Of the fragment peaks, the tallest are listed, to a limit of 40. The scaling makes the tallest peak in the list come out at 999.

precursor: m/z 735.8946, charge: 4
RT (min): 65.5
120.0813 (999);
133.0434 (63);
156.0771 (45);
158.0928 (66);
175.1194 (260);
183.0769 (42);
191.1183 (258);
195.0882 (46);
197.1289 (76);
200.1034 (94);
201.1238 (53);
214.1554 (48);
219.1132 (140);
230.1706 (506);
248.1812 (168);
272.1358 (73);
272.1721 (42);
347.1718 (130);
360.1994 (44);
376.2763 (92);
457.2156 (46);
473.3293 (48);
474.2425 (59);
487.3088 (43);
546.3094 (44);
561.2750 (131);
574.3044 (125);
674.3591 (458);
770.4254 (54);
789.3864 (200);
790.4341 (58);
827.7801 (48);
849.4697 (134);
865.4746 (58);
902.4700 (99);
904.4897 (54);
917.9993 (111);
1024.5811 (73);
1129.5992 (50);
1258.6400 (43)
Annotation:
imm. F	120.0813
imm. C(cam)	133.0434
y_1-NH3	158.0928
y_1	175.1194
a_2	191.1183
int. HG	195.0882
int. AQ	200.1034
int. LS	201.1238
b_2	219.1132
whole tag	230.1706
y_2-NH3	272.1358
b_3	347.1718
y_3	360.1994
y_4-NH3	457.2156
y_4	474.2425
int. EK[TMT6plex]	487.3088
y_5	561.2750
y_6	674.3591
y_7	789.3864
y_19 3+	827.7801
y_15 2+	849.4697
y_20 3+	865.4746
y_8	902.4700
y_16 2+	917.9993
y_10	1129.5992
y_11	1258.6400
Rank 1: FAQLC[Carbamidomethyl]EK[TMT6plex]HGILRENIIDLSNANR
Estimated probability: 99%
Modified residues: carbamidomethylation on C5 and a TMT 6/10/11-plex tag on K7
Chemical formula: C124[13C]4H211N38[15N]O38S
Precursor mass error: -3.7 ppm
Share of listed intensity explained: 81%
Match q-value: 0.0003
Order taken from the database: F1-A2, C5-K7, G9-R12, N14-I15, A21-N22

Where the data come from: The sample was obtained from Mus musculus. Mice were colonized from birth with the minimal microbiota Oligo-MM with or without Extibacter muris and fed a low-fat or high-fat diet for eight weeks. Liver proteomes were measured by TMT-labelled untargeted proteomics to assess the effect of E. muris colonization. Sample conditions: material: liver. Proteolysis was carried out with trypsin. Data were collected on Q Exactive HF.